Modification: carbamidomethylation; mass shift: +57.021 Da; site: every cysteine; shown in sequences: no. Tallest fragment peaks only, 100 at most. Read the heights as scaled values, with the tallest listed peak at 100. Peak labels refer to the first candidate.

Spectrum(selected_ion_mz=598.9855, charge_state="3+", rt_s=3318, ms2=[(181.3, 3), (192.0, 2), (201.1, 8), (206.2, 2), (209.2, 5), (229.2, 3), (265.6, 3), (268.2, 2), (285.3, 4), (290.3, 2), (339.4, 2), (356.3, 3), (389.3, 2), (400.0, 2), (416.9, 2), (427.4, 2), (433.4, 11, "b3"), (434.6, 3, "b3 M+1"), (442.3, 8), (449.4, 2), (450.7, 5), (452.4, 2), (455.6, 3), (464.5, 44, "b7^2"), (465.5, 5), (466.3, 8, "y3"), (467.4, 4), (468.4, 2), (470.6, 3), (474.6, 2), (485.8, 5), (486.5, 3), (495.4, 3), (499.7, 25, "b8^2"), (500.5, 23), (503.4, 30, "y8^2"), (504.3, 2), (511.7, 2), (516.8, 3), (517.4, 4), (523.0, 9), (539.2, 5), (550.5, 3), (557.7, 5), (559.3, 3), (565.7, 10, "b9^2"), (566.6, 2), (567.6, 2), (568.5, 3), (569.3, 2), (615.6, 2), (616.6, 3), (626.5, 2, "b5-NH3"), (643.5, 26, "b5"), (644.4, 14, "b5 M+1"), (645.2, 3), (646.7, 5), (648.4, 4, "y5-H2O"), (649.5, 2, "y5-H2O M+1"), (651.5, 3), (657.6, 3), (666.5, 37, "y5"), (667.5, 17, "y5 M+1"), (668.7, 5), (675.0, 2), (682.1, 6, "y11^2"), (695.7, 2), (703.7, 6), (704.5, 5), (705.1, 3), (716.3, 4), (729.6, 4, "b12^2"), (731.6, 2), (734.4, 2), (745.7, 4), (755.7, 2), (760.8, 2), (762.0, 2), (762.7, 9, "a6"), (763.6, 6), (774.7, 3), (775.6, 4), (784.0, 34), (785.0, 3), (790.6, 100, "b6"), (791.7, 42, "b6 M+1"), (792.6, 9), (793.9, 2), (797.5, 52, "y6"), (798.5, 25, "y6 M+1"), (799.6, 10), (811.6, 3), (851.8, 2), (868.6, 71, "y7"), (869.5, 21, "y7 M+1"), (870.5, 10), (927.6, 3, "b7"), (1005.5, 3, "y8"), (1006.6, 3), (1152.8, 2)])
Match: RIYPLFHAMSLQYR (secure, 99%)
Mods: none | Monoisotopic mass: 1793.9399 Da | Precursor mass error: -2.9 ppm | Cleavages seen: 8 of 13 | Protein: Thioredoxin domain-containing protein 8 (TXNDC8, A0A8D0J108) | Organism: Sus scrofa | Order not fixed by the main ion series: R1-Y3, P4-L5, S10-L11, Y13-R14

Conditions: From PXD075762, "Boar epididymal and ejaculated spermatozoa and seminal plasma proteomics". Taxonomy: Sus scrofa domesticus. Sample details: strain: Pietrain; material: epididymal spermatozoa; health: mature fertile; fraction: gel band 18; extract: SDS extraction, SDS-PAGE in-gel tryptic digest. Proteolysis was carried out with trypsin. Fragmentation was carried out by CID, with LTQ Orbitrap Velos as the instrument. MS2 resolution: low (0.5 m/z tolerance).